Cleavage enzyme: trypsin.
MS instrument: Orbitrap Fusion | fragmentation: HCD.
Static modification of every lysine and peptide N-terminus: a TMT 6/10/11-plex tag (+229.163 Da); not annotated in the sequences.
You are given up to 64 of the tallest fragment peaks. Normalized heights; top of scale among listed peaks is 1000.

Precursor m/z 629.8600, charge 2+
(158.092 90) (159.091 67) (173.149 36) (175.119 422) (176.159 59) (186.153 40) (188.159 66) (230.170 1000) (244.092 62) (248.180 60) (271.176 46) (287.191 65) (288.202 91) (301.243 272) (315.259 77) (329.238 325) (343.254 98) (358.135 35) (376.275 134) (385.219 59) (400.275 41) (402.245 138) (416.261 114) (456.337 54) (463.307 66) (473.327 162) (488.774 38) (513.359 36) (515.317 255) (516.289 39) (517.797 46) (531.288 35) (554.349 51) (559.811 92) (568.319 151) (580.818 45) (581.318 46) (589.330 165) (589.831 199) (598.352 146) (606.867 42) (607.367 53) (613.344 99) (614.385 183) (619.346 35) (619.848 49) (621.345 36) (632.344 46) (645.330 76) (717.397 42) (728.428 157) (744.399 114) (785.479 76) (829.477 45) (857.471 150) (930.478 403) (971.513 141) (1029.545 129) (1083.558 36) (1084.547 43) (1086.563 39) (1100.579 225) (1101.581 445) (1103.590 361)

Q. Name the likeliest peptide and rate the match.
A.
  VWVNENLR: 99%

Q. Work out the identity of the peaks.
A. 230.170 -> tag ion, 175.119 -> y1+, 930.478 -> y7+, 329.238 -> b1+, 301.243 -> a1+, 515.317 -> b2+, 614.385 -> b3+, 728.428 -> b4+, 857.471 -> b5+, 971.513 -> b6+, 402.245 -> y3+, 744.399 -> y6+, 288.202 -> y2+, 158.092 -> y1-NH3+, 645.330 -> y5+, 159.091 -> W immonium, 385.219 -> y3-NH3+, 271.176 -> y2-NH3+, 829.477 -> a5+, 621.345 -> p-NH3++, 531.288 -> y4+, 358.135 -> internal NEN

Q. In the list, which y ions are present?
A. y1, y2, y3, y4, y5, y6 and y7.